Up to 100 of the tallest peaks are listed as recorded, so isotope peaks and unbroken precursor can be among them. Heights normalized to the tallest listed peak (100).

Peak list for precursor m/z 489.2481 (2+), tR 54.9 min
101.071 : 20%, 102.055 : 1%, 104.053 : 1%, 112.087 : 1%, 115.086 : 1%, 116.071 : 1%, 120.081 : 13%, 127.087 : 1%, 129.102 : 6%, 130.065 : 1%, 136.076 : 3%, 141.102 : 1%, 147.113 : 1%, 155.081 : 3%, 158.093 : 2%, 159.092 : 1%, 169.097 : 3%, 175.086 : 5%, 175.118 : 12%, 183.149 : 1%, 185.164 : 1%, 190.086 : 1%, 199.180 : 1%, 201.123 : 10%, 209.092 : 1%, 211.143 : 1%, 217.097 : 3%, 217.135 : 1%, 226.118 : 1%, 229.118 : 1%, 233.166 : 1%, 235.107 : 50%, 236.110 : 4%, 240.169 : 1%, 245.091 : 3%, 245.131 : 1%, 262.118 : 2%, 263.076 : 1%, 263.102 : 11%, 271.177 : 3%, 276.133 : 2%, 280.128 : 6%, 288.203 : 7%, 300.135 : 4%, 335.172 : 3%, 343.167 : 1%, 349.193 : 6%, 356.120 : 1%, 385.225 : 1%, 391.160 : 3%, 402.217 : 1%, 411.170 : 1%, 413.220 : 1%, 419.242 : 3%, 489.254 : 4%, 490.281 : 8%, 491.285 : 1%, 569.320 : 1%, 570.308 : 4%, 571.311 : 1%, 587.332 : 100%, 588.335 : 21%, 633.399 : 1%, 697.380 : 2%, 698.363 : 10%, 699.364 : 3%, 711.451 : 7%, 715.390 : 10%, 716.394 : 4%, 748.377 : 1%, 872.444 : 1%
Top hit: DFQPAMLR
Certainty: 0.99
Alternative assignments: n/a
Modifications: none
Molecular formula: C43H68N12O12S
Calculated mass: 976.4800 Da
Intensity explained: 76%
Cleavages seen: 5 of 7
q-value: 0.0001
Protein: Anaerobic glycerol-3-phosphate dehydrogenase subunit B (glpB, Q9KLJ6)
Organism: Vibrio cholerae
Precursor neutral mass: 976.482 Da
Residues the ladder does not order: D1-F2, P4-A5
Fragment annotation: 587.332 -> y5, 235.107 -> a2, 588.335 -> y5 M+1, 101.071 -> immonium Q, 120.081 -> immonium F, 175.118 -> y1, 263.102 -> b2, 715.390 -> y6, 698.363 -> y6-NH3, 288.203 -> y2, 236.110 -> a2 M+1, 300.135 -> int PAM, 570.308 -> y5-NH3, 716.394 -> y6 M+1, 419.242 -> y3, 391.160 -> b3, 169.097 -> int PA, 271.177 -> y2-NH3, 699.364 -> y6-NH3 M+1, 245.091 -> b2-H2O, 276.133 -> int FQ, 158.093 -> y1-NH3, 104.053 -> immonium M, 141.102 -> int PA-CO, 226.118 -> int QP, 571.311 -> y5-NH3 M+1, 413.220 -> int PAML, 245.131 -> int ML, 217.135 -> int ML-CO, 402.217 -> y3-NH3, 112.087 -> immonium R-NH3

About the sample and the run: The sample originates from Vibrio cholerae O1 biovar El Tor str. N16961. Conditions of this sample: material: cell lysate immunoprecipitate; genotype: wild type with SPA-tagged vcdP over-expression plasmid; treatment: anti-FLAG pull-down; medium: LB; time: mid-log phase. Proteins were subjected to digestion with trypsin. Which instrument and fragmentation? Q Exactive Plus and HCD.